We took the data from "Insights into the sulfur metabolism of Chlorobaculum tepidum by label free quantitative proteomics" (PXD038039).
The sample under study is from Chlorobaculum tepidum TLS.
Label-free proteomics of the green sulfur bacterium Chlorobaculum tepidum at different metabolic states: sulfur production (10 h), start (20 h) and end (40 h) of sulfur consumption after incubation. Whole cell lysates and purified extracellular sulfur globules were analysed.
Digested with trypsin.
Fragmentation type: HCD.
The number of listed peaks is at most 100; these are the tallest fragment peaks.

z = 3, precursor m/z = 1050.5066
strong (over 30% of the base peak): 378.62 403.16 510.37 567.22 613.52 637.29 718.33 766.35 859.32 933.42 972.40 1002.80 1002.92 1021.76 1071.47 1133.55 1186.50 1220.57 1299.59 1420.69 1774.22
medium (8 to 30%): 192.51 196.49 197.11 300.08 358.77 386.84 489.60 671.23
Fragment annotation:
| m/z | ion |
|---|---|
| 1220.57 | y11 |
| 933.42 | y8 |
| 1299.59 | b11 |
| 972.40 | b8 |
| 1186.50 | b10 |
| 1420.69 | y13 |
| 1071.47 | b9 |
| 1133.55 | y10 |
| 567.22 | b5 |
| 718.33 | y6 |
| 859.32 | b7 |
Rank 1: HDGQEYELVDLPGIYSLSSLSQDEEVAR [good, 90%]
PTMs: none; Elemental formula: C136H209N35O51; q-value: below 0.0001; Taxon: Chlorobaculum tepidum; Precursor neutral mass: 3148.498 Da; Stretches of unproven order: H1-E5, Y6-E7, P12-Y15, S16-L17, S19-L20, S21-Q22, D23-R28